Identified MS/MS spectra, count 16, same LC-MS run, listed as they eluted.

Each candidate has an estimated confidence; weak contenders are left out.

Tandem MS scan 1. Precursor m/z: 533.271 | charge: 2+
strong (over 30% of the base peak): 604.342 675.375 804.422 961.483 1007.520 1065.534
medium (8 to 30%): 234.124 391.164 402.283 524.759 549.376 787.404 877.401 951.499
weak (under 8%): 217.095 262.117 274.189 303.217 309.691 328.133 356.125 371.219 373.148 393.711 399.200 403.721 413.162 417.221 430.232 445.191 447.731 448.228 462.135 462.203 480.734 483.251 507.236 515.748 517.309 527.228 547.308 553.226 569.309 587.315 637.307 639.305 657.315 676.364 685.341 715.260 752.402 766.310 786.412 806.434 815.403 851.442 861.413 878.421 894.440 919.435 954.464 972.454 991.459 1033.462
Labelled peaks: y2 303.217 | y3 402.283 | y4 517.309 | y5 604.342 | y6 675.375 | y7 804.422 | y8 951.499 | b2 262.117 | b3 391.164 | b4 462.203 | b8 919.435 | y5-NH3 587.315 | y7-H2O 786.412 | y7-NH3 787.404 | y7-H2O(2+) 393.711 | b3-H2O 373.148 | a2 234.124 | p-NH3(2+) 524.759 | p 1065.534
Possible peptides: {"NFEASDVRK": 0.99}
Theoretical neutral mass: 1064.5251 Da; Precursor neutral mass: 1064.527 Da

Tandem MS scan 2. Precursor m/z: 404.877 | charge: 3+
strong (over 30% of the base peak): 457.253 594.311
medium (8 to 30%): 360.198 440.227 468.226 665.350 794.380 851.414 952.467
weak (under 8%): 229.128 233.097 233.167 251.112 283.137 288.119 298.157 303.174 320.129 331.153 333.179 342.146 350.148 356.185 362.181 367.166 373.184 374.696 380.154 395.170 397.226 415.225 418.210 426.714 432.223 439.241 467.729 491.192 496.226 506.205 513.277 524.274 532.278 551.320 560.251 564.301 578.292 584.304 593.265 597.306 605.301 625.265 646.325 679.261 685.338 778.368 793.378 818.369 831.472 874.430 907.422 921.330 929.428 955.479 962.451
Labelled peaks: y3 360.198 | y4 457.253 | y4(2+) 229.128 | y5 594.311 | y6 665.350 | y6(2+) 333.179 | y8 851.414 | y9 952.467 | y4-H2O 439.241 | y4-NH3 440.227 | y9-H2O(2+) 467.729 | y9-NH3(2+) 468.226 | y10-H2O(2+) 524.274 | b8-H2O(2+) 418.210 | a2 233.167 | internal TGE 288.119 | internal GEAH 395.170
Possible peptides: {"FLTGEAHPNAR": 0.99}
Theoretical neutral mass: 1211.6047 Da; Precursor neutral mass: 1211.609 Da

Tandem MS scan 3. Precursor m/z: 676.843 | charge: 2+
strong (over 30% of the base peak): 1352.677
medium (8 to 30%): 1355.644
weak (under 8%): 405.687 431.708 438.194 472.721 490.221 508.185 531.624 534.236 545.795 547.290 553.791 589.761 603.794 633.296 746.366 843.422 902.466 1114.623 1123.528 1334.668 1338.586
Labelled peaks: y10(2+) 545.795 | b4 534.236 | b5 633.296 | b11(2+) 603.794 | b8-NH3(2+) 472.721 | p 1352.677
Possible peptides: {"FDRDVLSQSGTK": 0.90}
Theoretical neutral mass: 1351.6732 Da; Precursor neutral mass: 1351.671 Da

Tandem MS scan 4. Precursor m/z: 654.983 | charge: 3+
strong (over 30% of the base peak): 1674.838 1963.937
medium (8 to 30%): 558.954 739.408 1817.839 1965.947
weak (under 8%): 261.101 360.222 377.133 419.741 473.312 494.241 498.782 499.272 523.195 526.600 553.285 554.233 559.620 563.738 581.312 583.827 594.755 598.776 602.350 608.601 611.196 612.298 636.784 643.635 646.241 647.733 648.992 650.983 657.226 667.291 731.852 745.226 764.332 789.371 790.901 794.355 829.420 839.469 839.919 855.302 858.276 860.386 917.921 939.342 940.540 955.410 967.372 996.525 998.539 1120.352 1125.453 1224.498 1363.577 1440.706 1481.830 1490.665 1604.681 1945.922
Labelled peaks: y3 360.222 | y4 473.312 | y5 602.350 | y6 739.408 | y7(2+) 419.741 | y9(2+) 498.782 | y11(2+) 583.827 | y13 1440.706 | y15 1674.838 | y16(2+) 917.921 | b9 967.372 | b11 1125.453 | y15-NH3(2+) 829.420 | y16-NH3 1817.839 | b11-H2O(2+) 554.233 | a3 261.101
Possible peptides: {"GAC[Carbamidomethyl]PHC[Carbamidomethyl]NGLGTVHEINVK": 0.99}
Theoretical neutral mass: 1961.9200 Da; Precursor neutral mass: 1961.927 Da

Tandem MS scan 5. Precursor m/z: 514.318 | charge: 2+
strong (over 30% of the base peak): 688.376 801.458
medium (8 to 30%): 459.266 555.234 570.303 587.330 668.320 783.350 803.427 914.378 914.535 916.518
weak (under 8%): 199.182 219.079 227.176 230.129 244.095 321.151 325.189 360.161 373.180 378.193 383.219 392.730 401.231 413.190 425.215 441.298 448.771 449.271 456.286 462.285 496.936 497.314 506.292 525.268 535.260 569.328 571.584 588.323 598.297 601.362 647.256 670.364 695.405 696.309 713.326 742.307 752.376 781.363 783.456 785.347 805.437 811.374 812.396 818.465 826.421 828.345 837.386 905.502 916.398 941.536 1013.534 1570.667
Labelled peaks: y4 459.266 | y5 587.330 | y6 688.376 | y7 801.458 | y7(2+) 401.231 | y8 914.535 | b2 227.176 | y5-NH3 570.303 | y6-H2O 670.364 | y7-H2O 783.456 | y8-H2O(2+) 448.771 | a2 199.182
Possible peptides: {"IILTQGLNR": 0.99}
Theoretical neutral mass: 1026.6186 Da; Precursor neutral mass: 1026.621 Da
Probable co-eluting peptide: LMDIGC[Carbamidomethyl]YR/2 at m/z 514.24, with b3 360.161 | y4 555.234 | y5 668.320 | y6 783.350

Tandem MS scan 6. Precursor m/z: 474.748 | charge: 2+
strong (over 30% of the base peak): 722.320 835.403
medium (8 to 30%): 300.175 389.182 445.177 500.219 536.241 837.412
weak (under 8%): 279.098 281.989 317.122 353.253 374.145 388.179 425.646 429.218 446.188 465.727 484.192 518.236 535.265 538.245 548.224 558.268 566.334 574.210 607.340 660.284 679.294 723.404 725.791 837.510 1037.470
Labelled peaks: y4 536.241 | y5 722.320 | y6 835.403 | y3-H2O 389.182 | y4-H2O 518.236
Possible peptides: {"IIWEEMK": 0.90}
Theoretical neutral mass: 947.4786 Da; Precursor neutral mass: 947.481 Da

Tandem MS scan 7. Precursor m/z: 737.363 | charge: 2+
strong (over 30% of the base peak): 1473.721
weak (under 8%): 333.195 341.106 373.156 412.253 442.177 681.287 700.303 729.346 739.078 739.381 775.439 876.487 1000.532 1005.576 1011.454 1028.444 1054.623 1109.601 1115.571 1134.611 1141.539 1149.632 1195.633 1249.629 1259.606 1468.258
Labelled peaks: y2 333.195 | y6 775.439 | y7 876.487 | b3 341.106 | b9 1028.444 | b10 1141.539 | b6-H2O 681.287 | p 1473.721
Possible peptides: {"[Gln->pyro-Glu]-QNDEKTSLEIWK": 0.90}
Theoretical neutral mass: 1472.7147 Da; Precursor neutral mass: 1472.711 Da

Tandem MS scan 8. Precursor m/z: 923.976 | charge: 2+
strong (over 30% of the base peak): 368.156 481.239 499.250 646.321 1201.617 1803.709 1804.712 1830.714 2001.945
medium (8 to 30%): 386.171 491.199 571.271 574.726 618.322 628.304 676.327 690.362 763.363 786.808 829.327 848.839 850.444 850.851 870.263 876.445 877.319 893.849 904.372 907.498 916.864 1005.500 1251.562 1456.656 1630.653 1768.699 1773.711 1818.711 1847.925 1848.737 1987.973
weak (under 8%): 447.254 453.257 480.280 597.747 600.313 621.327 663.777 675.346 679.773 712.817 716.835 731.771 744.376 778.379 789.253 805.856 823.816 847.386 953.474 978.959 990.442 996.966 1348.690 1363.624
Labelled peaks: y7 676.327 | y8 763.363 | y9 876.445 | y10 1005.500 | y12 1201.617 | y13 1348.690 | b3 386.171 | b4 499.250 | b5 646.321 | y16-H2O(2+) 850.444 | b3-H2O 368.156 | b4-H2O 481.239 | b5-H2O 628.304 | b8-H2O 953.474 | a5 618.322
Possible peptides: {"EQQIFPVELSGQGTTGR": 0.90}
Theoretical neutral mass: 1845.9221 Da; Precursor neutral mass: 1845.937 Da

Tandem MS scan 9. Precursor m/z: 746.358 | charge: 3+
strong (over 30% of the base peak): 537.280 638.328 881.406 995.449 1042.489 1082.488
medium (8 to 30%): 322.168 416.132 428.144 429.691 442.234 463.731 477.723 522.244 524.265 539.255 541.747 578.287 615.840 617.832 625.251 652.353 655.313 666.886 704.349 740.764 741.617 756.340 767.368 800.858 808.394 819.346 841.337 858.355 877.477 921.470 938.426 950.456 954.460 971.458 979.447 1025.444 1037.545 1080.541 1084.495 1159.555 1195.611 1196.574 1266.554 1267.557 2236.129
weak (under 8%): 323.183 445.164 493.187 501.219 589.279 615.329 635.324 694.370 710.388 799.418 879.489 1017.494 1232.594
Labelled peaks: y4 537.280 | y5 638.328 | y6 767.368 | y7 881.406 | y8 938.426 | y9 995.449 | y10 1082.488 | y10(2+) 541.747 | b8 858.355 | b9 971.458 | b10 1042.489 | y11-H2O(2+) 589.279 | b6-H2O 625.251 | b8-NH3 841.337 | b10-NH3 1025.444
Possible peptides: {"TGYSFSNTLAISGGNETTNFR": 0.99}
Theoretical neutral mass: 2236.0396 Da; Precursor neutral mass: 2236.052 Da

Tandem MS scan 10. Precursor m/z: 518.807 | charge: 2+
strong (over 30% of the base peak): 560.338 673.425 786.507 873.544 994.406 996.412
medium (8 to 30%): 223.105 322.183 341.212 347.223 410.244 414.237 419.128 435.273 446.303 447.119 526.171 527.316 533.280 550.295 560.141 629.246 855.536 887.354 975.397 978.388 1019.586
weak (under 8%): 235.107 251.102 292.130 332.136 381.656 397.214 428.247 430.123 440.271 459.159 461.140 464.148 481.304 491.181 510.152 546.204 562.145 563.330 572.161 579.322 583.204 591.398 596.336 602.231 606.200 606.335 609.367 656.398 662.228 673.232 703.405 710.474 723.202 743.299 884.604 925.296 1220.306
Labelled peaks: y3 347.223 | y4 446.303 | y5 560.338 | y6 673.425 | y7 786.507 | y8 873.544 | b2 251.102 | y6-NH3 656.398 | y8-H2O 855.536 | a2 223.105 | internal LNVS 414.237 | internal SLLN 428.247
Possible peptides: {"YSLLNVSLK": 0.99}
Theoretical neutral mass: 1035.5964 Da; Precursor neutral mass: 1035.599 Da

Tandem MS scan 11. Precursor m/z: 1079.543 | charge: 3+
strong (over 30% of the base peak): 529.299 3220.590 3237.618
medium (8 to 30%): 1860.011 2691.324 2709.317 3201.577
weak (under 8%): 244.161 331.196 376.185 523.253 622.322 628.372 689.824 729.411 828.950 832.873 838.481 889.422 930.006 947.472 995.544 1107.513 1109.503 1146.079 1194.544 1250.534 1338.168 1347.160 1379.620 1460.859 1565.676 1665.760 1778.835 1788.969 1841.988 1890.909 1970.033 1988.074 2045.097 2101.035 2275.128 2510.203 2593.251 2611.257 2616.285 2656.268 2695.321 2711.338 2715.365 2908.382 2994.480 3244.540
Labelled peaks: y2 244.161 | y3 331.196 | y5 529.299 | y6 628.372 | y7 729.411 | y12 1250.534 | y16(2+) 832.873 | y17(2+) 889.422 | y18 1890.909 | y20 2101.035 | b3 376.185 | b4 523.253 | b5 622.322 | b17(2+) 930.006 | b21(2+) 1146.079 | b15-NH3(2+) 828.950 | b17-NH3 1841.988 | b18-NH3 1970.033 | b25-NH3 2691.324
Possible peptides: {"EFVFVNNGTKPLIITNAQGSC[Carbamidomethyl]GC[Carbamidomethyl]TVPTSPK": 0.99}
Theoretical neutral mass: 3235.6006 Da; Precursor neutral mass: 3235.607 Da

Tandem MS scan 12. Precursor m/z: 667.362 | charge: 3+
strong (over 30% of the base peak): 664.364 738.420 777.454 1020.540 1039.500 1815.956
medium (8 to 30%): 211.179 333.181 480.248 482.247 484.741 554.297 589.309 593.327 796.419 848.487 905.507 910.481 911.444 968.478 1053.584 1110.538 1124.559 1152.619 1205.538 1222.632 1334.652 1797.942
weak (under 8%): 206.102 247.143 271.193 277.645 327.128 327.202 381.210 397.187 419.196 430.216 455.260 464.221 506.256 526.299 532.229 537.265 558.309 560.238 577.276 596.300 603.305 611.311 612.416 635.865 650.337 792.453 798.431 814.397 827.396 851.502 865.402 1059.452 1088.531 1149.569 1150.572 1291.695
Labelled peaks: y3 333.181 | y4 480.248 | y5 593.327 | y6 664.364 | y7 777.454 | y8 848.487 | y9 905.507 | y10 1020.540 | y11 1149.569 | y17 1815.956 | b7 738.420 | b8 851.502 | y17-H2O 1797.942 | b12-H2O(2+) 603.305 | internal PKEQA 554.297 | y11 M+1 1150.572
Possible peptides: {"AIPKEQALEDGAIALFGEK": 0.99}
Theoretical neutral mass: 1999.0626 Da; Precursor neutral mass: 1999.064 Da

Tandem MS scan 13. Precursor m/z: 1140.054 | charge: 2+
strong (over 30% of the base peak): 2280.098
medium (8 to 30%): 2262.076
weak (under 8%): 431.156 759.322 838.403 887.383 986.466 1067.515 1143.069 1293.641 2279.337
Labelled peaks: y7 838.403 | y11 1293.641 | b3 431.156 | b6 759.322 | b7 887.383 | b8 986.466
Possible peptides: {"WEDTNIQVNLLDNSQFNTK": 0.90}
Theoretical neutral mass: 2278.0866 Da; Precursor neutral mass: 2278.093 Da

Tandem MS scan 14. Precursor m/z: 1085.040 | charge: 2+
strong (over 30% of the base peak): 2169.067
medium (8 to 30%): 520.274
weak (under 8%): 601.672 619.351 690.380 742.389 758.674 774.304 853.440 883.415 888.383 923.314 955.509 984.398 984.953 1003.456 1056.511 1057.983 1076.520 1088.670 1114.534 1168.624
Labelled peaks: y4 520.274 | y5 619.351 | y6 690.380 | y7 853.440 | y10 1168.624 | b10 1114.534 | p-NH3(2+) 1076.520 | p 2169.067
Possible peptides: {"LSDNDTQNIITTYAVPEFK": 0.90}
Theoretical neutral mass: 2168.0637 Da; Precursor neutral mass: 2168.065 Da

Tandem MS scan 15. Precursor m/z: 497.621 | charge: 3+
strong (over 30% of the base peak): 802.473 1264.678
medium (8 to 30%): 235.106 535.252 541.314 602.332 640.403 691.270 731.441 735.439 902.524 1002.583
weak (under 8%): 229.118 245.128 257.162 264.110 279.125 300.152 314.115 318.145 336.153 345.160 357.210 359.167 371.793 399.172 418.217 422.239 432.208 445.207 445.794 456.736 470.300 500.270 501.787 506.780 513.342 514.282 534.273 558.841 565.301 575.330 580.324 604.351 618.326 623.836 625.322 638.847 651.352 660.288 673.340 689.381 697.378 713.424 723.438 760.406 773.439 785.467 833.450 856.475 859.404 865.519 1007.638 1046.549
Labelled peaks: y6 731.441 | y7 802.473 | y9 1002.583 | y9(2+) 501.787 | y10(2+) 575.330 | y11 1264.678 | b6 689.381 | y3-H2O 357.210 | y6-H2O 713.424 | y11-H2O(2+) 623.836 | internal ID 229.118 | internal LDKL 470.300
Possible peptides: {"LIDFTVALDKLDK": 0.90}
Theoretical neutral mass: 1489.8392 Da; Precursor neutral mass: 1489.841 Da

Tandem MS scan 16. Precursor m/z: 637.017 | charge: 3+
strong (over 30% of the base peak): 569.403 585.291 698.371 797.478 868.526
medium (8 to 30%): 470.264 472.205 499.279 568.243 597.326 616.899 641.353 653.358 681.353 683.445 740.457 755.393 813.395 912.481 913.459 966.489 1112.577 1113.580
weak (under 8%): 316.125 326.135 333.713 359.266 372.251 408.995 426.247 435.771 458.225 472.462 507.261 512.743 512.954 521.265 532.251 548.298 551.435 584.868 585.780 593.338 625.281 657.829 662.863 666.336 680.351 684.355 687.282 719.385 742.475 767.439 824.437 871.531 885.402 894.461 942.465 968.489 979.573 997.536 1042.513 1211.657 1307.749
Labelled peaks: y3 359.266 | y5 569.403 | y6 683.445 | y7 740.457 | y8 797.478 | y9 868.526 | y10(2+) 499.279 | y11 1112.577 | y12 1211.657 | b4 472.205 | b5 585.291 | b6 698.371 | b8 912.481 | y6-NH3(2+) 333.713 | y9-NH3(2+) 426.247 | y10-H2O 979.573 | y11-NH3(2+) 548.298 | y12-H2O(2+) 597.326 | y15-H2O(2+) 767.439 | b6-H2O 680.351 | b6-NH3 681.353 | b8-H2O 894.461 | internal IENI 470.264
Possible peptides: {"DIENIIVDEAGGNPILVK": 0.99}
Theoretical neutral mass: 1908.0204 Da; Precursor neutral mass: 1908.029 Da

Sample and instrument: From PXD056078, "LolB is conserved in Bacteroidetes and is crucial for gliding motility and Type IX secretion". The sample derives from Flavobacterium johnsoniae. The enzyme used for digestion was trypsin. Measured on timsTOF Pro.